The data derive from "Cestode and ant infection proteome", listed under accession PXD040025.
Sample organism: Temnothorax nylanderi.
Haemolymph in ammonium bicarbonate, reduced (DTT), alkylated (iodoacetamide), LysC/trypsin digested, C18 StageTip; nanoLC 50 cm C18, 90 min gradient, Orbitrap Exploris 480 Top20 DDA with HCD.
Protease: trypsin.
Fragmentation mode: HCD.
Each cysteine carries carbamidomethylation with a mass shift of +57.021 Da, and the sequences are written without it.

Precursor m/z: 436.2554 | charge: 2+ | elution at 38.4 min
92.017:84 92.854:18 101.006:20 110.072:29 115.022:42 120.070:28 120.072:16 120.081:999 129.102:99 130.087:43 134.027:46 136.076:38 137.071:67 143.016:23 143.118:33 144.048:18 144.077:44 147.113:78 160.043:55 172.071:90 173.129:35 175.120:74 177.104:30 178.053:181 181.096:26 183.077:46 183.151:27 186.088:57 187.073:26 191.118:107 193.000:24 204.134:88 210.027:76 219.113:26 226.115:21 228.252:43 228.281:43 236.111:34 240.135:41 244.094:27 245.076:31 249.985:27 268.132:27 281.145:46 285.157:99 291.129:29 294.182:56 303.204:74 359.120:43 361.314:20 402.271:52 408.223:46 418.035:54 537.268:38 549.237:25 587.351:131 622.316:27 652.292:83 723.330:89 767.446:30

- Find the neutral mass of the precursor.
  870.496 Da, from (m/z − 1.00728) × 2.

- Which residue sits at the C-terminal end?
  Lysine, i.e. K.

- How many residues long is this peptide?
  Its length is 9 residues.

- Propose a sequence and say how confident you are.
  1. NGLGQVVGK | 99%

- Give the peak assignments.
  y1 147.113, y2 204.134, y3 303.204, y4 402.271, y6 587.351, y6 2+ 294.182, b2 172.071, b3 285.157, y1-H2O 129.102, y1-NH3 130.087, b3-NH3 268.132, a2 144.077
Further peaks fit a co-eluting peptide: FADENFK (2+, m/z 435.70): b2 219.113, y3 408.223, y4 537.268, y5 652.292, y6 723.330